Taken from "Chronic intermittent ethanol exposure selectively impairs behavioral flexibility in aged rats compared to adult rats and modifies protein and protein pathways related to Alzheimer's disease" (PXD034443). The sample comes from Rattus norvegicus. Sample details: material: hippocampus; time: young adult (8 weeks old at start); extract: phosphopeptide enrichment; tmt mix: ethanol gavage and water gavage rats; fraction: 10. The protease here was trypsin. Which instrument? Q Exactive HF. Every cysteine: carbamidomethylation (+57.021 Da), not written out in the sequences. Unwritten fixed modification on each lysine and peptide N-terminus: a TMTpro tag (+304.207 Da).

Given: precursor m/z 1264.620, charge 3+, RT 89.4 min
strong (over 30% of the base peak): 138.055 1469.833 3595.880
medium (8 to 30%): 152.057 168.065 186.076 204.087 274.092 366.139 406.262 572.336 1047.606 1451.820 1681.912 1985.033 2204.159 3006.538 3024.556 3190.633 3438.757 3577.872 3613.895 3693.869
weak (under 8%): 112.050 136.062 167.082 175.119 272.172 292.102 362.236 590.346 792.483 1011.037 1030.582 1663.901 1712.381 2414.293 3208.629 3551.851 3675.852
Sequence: TPSPPEEAS[+79.9663]PLPS[+79.9663]PTASPN[+0.9840]HTLAPASPAPVRPR
Confidence: likely, 75%
Could also be: TPS[+79.9663]PPEEAS[+79.9663]PLPSPTASPNHTLAPASPAPVRPR picked at isotope +1, long shot, 10%; something else, long shot, 15%
Observed mass: 3790.838 Da
Explained peaks, taking the likeliest candidate:
| m/z | ion |
|---|---|
| 1469.833 | y14 |
| 406.262 | b1 |
| 572.336 | b3-H2O |
| 1681.912 | y16 |
| 1451.820 | y14-H2O |
| 2204.159 | y22-H3PO4 |
| 1047.606 | y10 |
| 1663.901 | y16-H2O |
| 272.172 | y2 |
| 1030.582 | y10-NH3 |
| 2414.293 | y24-H3PO4 |
| 792.483 | y7 |
| 590.346 | b3 |
| 1011.037 | y20-NH3^2+ |
| 175.119 | y1 |